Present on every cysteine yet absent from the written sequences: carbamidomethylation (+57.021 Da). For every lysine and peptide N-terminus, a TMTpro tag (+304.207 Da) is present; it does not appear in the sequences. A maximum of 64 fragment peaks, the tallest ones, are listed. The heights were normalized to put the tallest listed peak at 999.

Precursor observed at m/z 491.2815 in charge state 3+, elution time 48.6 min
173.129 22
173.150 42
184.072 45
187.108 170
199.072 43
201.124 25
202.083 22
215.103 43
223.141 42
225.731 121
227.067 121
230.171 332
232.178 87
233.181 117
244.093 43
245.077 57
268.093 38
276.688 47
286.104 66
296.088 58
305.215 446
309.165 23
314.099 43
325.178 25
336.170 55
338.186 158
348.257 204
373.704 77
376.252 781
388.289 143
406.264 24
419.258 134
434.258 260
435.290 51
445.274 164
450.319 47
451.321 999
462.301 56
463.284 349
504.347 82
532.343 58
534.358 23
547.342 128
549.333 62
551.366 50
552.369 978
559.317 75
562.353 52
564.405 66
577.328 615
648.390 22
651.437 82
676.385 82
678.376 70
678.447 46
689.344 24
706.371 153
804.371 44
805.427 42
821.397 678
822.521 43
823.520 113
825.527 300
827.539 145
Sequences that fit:
1. ASNEDVTK - 99%
Formula: C50[13C]14H108N12[15N]4O22
Calculated mass: 1470.8175 Da
Intensity explained: 66%
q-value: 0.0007
Source protein: PC4 and SFRS1-interacting protein (Psip1, Q812D1)
Protein positions: 128-135
Protein's organism: Rattus norvegicus
Ion assignments: y1 (451.321); y2 (552.369); y2²⁺ (276.688); y3 (651.437); b1 (376.252); b2 (463.284); b3 (577.328); b4 (706.371); b5 (821.397); y2-H2O (534.358); b2-H2O (445.274); b3-H2O (559.317); b4-NH3 (689.344); b5-NH3 (804.371); a1 (348.257); a2 (435.290); a3 (549.333); a4 (678.376); int. VT-CO (173.129); int. SN-H2O (184.072); int. DV-CO (187.108); int. VT (201.124); int. SN (202.083); int. DV (215.103); int. ED-H2O (227.067); int. NE (244.093); int. ED (245.077); tag ion (305.215)

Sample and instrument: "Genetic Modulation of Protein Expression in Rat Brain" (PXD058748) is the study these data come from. The sample comes from Rattus norvegicus. Recorded for this sample: material: whole brain. The peptides result from digestion with trypsin. Run on Orbitrap Fusion, fragmented with HCD.